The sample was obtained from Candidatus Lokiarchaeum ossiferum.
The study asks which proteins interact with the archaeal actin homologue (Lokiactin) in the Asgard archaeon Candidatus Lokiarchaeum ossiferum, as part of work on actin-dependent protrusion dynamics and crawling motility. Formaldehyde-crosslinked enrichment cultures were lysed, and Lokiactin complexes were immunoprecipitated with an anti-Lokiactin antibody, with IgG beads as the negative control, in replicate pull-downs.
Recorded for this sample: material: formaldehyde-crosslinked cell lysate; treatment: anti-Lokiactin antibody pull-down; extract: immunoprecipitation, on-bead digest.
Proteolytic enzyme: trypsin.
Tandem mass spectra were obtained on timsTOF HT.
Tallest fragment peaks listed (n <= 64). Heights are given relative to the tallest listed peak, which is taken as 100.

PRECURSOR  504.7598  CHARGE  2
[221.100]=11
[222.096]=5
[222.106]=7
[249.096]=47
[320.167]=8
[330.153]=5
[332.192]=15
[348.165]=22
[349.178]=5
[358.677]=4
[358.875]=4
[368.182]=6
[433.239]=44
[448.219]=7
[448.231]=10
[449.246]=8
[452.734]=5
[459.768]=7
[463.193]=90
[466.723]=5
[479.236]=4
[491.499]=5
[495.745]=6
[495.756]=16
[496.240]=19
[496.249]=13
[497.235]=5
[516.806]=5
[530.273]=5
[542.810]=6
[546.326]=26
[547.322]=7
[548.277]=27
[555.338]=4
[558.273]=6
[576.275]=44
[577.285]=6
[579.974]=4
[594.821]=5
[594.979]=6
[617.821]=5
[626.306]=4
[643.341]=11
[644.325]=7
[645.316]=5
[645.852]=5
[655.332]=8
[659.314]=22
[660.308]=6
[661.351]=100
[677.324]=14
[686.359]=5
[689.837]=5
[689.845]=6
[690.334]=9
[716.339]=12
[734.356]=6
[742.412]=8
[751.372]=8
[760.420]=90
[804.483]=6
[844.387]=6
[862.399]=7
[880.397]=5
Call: [Gln->pyro-Glu]-QHVDLTGQK
Match probability: 99%
Formula: C43H69N13O15
Measured neutral mass: 1007.505 Da
Assignments:
y3	332.192
y4	433.239
y5	546.326
y6	661.351
y7	760.420
y8++	449.246
b2	249.096
b3	348.165
b4	463.193
b5	576.275
b6	677.324
b7	734.356
b8	862.399
y6-H2O	643.341
y6-NH3	644.325
y7-H2O	742.412
b3-H2O	330.153
b5-H2O	558.273
b6-H2O	659.314
b6-NH3	660.308
b7-H2O	716.339
b7-H2O++	358.677
b8-H2O	844.387
a2	221.100
a3	320.167
prec-H2O++	495.756
prec-NH3++	496.249